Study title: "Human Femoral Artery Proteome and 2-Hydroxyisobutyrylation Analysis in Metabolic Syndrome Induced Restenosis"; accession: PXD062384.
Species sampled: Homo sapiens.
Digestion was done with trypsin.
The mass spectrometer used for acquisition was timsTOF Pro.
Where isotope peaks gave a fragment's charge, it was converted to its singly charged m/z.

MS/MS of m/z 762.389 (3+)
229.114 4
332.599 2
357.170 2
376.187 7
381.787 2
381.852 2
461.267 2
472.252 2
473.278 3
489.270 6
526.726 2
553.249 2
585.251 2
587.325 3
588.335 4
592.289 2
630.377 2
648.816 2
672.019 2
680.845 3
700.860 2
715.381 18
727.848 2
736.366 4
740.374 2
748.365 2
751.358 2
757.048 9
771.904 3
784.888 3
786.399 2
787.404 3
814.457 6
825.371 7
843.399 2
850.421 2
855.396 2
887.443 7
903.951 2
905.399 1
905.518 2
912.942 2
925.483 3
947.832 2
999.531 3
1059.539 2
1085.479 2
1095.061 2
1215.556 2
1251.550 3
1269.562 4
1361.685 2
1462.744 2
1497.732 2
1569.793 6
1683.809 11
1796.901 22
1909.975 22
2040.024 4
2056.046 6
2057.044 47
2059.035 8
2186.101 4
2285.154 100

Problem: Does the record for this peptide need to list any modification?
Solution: Yes, report deamidation on N6.

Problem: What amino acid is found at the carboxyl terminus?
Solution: It is arginine (R).

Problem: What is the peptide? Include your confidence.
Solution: VEFLLN[Deamidated]AHSSKDEVQNAVQR - near certain

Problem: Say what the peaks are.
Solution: y4 (473.278); y5 (587.325); y6 (715.381); y7 (814.457); y8(2+) (472.252); y12(2+) (680.845); y13 (1497.732); y14(2+) (784.888); y15 (1683.809); y16 (1796.901); y17 (1909.975); y18 (2057.044); y19 (2186.101); b3 (376.187); b4 (489.270); b8 (925.483); b13(2+) (736.366); y13-H2O(2+) (740.374); y18-NH3 (2040.024); b13-NH3(2+) (727.848); p (2285.154)

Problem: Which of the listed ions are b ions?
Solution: b3, b4, b8 and b13.

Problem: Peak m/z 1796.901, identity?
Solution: That peak, m/z 1796.901, is y16: the last 16 residues (LNAHSSKDEVQNAVQR), charge 1+.

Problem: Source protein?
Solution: Collagen alpha-3(VI) chain (COL6A3, P12111), residues 1282 to 1301.

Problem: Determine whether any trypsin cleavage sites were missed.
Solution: After K11; 1 in total.